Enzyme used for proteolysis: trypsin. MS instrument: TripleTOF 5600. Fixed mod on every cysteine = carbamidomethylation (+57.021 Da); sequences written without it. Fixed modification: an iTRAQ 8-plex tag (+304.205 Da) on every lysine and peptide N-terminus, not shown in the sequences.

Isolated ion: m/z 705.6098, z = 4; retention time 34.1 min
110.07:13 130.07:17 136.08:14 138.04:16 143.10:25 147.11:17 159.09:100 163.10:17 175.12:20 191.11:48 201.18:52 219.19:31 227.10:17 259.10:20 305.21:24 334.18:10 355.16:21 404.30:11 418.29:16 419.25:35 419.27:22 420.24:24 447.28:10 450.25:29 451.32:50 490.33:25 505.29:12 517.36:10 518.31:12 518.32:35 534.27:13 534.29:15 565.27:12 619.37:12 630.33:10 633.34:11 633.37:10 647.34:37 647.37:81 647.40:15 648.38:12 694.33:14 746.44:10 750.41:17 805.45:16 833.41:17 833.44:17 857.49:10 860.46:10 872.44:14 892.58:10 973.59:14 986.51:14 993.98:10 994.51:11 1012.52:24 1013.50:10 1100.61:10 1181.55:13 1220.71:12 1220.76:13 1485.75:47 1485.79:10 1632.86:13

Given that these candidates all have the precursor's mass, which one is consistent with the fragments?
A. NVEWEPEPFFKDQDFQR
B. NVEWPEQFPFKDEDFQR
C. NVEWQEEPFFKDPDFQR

It's B: NVEWPEQFPFKDEDFQR. Matched fragment ions of the b and y series: 6 for A, 9 for B and 7 for C.

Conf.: near certain
Peak annotations:
159.09  immonium W
305.21  tag ion
450.25  y3
490.33  a2
518.32  b2
565.27  y4
619.37  a3
647.37  b3
694.33  y5
805.45  a4
833.44  b4
872.44  y11-NH3 2+
993.98  y13 2+
1485.75  y9
1632.86  y10